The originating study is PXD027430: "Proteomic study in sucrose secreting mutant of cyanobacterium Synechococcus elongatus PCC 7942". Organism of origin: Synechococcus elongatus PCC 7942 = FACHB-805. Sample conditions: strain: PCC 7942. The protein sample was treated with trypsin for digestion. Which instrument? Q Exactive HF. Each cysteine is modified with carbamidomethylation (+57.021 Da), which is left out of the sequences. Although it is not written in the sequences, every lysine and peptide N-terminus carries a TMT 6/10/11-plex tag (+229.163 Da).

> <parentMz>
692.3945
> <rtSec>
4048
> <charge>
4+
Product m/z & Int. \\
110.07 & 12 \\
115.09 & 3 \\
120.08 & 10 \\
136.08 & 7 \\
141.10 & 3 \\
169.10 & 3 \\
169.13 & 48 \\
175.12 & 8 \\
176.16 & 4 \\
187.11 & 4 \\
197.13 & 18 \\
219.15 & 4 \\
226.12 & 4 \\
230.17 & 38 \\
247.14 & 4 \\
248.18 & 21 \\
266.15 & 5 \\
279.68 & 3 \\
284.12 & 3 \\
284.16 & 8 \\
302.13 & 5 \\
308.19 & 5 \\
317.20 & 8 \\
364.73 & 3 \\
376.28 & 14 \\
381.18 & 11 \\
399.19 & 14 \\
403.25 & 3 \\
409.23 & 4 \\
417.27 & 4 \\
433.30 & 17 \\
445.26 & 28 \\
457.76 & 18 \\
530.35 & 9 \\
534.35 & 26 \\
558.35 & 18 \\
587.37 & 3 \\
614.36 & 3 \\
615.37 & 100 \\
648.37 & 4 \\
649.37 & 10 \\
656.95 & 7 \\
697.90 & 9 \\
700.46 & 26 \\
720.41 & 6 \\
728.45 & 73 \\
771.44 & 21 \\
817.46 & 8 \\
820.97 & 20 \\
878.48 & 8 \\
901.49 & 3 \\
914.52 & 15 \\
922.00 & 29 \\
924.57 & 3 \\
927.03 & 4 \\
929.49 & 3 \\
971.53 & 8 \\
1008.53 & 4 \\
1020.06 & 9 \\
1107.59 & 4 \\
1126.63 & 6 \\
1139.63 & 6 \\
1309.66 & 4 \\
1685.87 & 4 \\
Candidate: SQLGLPVSDVFVRPQPPADTGK - near certain, 99%
Formula: C119[13C]8H206N30[15N]2O36
Calculated monoisotopic mass: 2765.5482 Da
Error: +0.3 ppm
Backbone bonds with an ion: 20 of 21
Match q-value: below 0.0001
Protein's organism: Synechococcus elongatus
Annotation:
* 376.28 = y1
* 433.30 = y2
* 534.35 = y3
* 649.37 = y4
* 720.41 = y5
* 817.46 = y6
* 409.23 = y6²⁺
* 914.52 = y7
* 457.76 = y7²⁺
* 1139.63 = y9
* 648.37 = y10²⁺
* 697.90 = y11²⁺
* 771.44 = y12²⁺
* 820.97 = y13²⁺
* 878.48 = y14²⁺
* 922.00 = y15²⁺
* 971.53 = y16²⁺
* 1020.06 = y17²⁺
* 317.20 = b1
* 445.26 = b2
* 558.35 = b3
* 615.37 = b4
* 728.45 = b5
* 924.57 = b7
* 1126.63 = b9
* 927.03 = b15²⁺
* 417.27 = a2
* 530.35 = a3
* 587.37 = a4
* 700.46 = a5
* 141.10 = PA-CO internal
* 169.10 = PA internal
* 169.13 = PV-CO internal
* 187.11 = VS internal
* 197.13 = PV internal
* 219.15 = VF-CO internal
* 226.12 = PQ internal
* 247.14 = VF internal
* 266.15 = PPA internal
* 284.12 = PAD internal
* 284.16 = PVS internal
* 302.13 = VSD internal
* 381.18 = PPAD internal
* 399.19 = PVSD internal
* 403.25 = FVR internal
* 120.08 = imm. F
* 230.17 = tag ion